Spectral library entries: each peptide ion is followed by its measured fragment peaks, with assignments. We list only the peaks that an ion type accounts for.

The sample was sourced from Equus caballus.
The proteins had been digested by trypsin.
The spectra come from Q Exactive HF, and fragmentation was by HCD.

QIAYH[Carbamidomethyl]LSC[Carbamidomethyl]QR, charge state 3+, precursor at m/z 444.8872
101.071:7 (a1)
136.075:24 (imm Y)
175.119:19 (y1)
214.155:15 (a2)
224.139:8 (b2-H2O)
280.176:7 (int H[Carbamidomethyl]L-CO)
286.150:6 (y2-NH3)
295.176:13 (b3-H2O)
303.177:8 (y2)
308.172:13 (int H[Carbamidomethyl]L)
326.663:40 (b5-H2O²⁺)
330.155:5 (int YH[Carbamidomethyl]-CO)
358.150:21 (int YH[Carbamidomethyl])
429.204:92 (y6²⁺)
438.883:20 (precursor-H2O³⁺)
458.240:14 (b4-H2O)
463.208:14 (y3)
471.236:5 (int YH[Carbamidomethyl]L)
510.737:27 (y7²⁺)
542.269:6 (int IAYH[Carbamidomethyl])
546.255:42 (y8²⁺)
550.239:83 (y4)
645.310:5 (y5-H2O)
646.300:5 (y5-NH3)
663.323:100 (y5)
857.403:21 (y6)
Estimated probability: 0.90